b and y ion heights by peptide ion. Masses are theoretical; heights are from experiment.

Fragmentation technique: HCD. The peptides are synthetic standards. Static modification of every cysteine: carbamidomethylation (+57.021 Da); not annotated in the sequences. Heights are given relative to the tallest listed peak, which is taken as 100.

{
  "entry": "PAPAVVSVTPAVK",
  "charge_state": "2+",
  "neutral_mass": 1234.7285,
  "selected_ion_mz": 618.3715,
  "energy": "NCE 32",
  "x": [147.113, 169.097, 246.181, 266.150, 317.218, 337.187, 414.271, 436.255, 515.319, 534.327, 535.324, 614.387, 622.356, 701.419, 721.424, 800.488, 822.472, 899.556, 970.593, 1067.646],
  "I": [36, 38, 4, 3, 100, 5, 9, 7, 6, 13, 1, 4, 1, 18, 1, 22, 1, 12, 7, 7],
  "ann": ["y1", "b2", "y2", "b3", "y3", "b4", "y4", "b5", "y5", "y11++", "b6", "y6", "b7", "y7", "b8", "y8", "b9", "y9", "y10", "y11"]
}

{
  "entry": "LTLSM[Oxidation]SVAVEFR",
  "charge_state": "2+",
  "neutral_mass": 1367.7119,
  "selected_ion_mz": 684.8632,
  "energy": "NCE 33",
  "x": [175.119, 215.139, 322.187, 404.222, 451.230, 521.255, 550.298, 621.336, 720.404, 807.436, 954.471, 1041.503, 1154.587],
  "I": [73, 59, 54, 8, 37, 12, 22, 89, 39, 100, 23, 53, 18],
  "ann": ["y1", "b2", "y2", "y7++", "y3", "y9++", "y4", "y5", "y6", "y7", "y8", "y9", "y10"]
}

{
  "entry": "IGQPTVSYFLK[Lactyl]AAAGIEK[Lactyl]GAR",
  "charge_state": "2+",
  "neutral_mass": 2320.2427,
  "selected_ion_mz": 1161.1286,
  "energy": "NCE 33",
  "x": [171.113, 175.119, 246.156, 299.171, 303.178, 503.294, 596.340, 632.336, 745.420, 802.442, 873.479, 944.516, 1015.553, 1215.669, 1328.753, 1475.822, 1638.885, 1725.917, 1824.985],
  "I": [19, 24, 6, 26, 16, 30, 8, 22, 11, 45, 46, 72, 100, 97, 69, 77, 42, 75, 18],
  "ann": ["b2", "y1", "y2", "b3", "y3", "y4", "b6", "y5", "y6", "y7", "y8", "y9", "y10", "y11", "y12", "y13", "y14", "y15", "y16"]
}

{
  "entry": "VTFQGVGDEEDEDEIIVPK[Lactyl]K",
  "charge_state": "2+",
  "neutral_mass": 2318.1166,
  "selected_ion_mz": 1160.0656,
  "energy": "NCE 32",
  "x": [147.113, 201.123, 347.229, 348.192, 444.282, 476.250, 533.272, 543.350, 632.340, 656.434, 689.362, 758.375, 769.518, 804.389, 898.561, 986.473, 1013.588, 1060.007, 1142.630, 1177.501, 1257.657, 1306.543, 1386.700, 1421.570, 1515.742, 1550.613, 1630.769, 1663.697, 1687.791, 1776.781, 1786.859, 1843.881, 1972.902],
  "I": [3, 6, 7, 1, 100, 3, 7, 24, 3, 5, 1, 1, 3, 3, 1, 2, 1, 1, 2, 1, 2, 1, 2, 1, 1, 2, 2, 1, 5, 1, 1, 4, 1],
  "ann": ["y1", "b2", "y2", "b3", "y3", "b4", "b5", "y4", "b6", "y5", "b7", "y12++", "y6", "b8", "y7", "y17++", "y8", "y18++", "y9", "b11", "y10", "b12", "y11", "b13", "y12", "b14", "y13", "b15", "y14", "b16", "y15", "y16", "b18"]
}

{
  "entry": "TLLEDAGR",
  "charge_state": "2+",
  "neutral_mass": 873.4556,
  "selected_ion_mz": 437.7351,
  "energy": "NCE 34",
  "x": [175.119, 209.606, 215.139, 232.140, 303.178, 418.204, 643.330, 660.331, 773.415],
  "I": [22, 2, 44, 82, 1, 25, 6, 100, 7],
  "ann": ["y1", "y4++", "b2", "y2", "y3", "y4", "b6", "y6", "y7"]
}

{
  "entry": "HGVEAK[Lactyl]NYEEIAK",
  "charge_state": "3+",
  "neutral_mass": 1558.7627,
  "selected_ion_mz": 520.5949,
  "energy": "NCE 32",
  "x": [147.113, 212.103, 218.150, 294.156, 331.234, 376.695, 423.199, 460.277, 486.233, 494.236, 569.293, 589.319, 615.275, 683.348, 694.352, 752.383, 808.395, 866.425],
  "I": [100, 5, 27, 49, 16, 7, 7, 30, 19, 17, 13, 15, 5, 2, 23, 19, 22, 20],
  "ann": ["y1", "b4++", "y2", "b3", "y3", "y6++", "b4", "y4", "b8++", "b5", "y9++", "y5", "b10++", "y11++", "b6", "y6", "b7", "y7"]
}